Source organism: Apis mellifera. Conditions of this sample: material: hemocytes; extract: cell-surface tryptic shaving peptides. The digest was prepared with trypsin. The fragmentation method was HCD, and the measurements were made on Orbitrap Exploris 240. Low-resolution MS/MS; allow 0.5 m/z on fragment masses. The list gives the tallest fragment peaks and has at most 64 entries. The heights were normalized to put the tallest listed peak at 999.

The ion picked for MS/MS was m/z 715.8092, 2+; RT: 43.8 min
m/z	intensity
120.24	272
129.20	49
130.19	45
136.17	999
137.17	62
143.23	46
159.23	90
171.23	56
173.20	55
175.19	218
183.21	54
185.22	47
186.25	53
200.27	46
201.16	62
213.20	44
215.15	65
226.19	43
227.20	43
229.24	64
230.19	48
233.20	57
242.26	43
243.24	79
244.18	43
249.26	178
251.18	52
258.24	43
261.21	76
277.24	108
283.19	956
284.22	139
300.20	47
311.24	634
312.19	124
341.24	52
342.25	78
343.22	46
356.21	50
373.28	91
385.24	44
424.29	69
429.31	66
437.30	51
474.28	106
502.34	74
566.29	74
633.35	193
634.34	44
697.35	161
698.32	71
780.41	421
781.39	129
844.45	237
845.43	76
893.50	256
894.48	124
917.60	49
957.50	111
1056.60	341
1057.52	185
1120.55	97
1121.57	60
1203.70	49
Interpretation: YFYLFMEM[Oxidation]DR
Reliability: very likely, 95%
Other candidates: none
Elemental formula: C67H91N13O18S2 | Intensity explained: 37% | Bonds covered: 7 of 9 | From protein: Hexamerin 70c (Hex70c, A0A8U1C2Y4) | Residues: 538-547 | Organism: Apis mellifera | Neutral mass: 1429.604 Da
Peaks accounted for:
mz,ion
120.24,immonium F
175.19,y1
283.19,a2
311.24,b2
437.30,y3
474.28,b3
566.29,y4
697.35,y5
698.32,y5 iso1
844.45,y6
845.43,y6 iso1
957.50,y7
1120.55,y8
1121.57,y8 iso1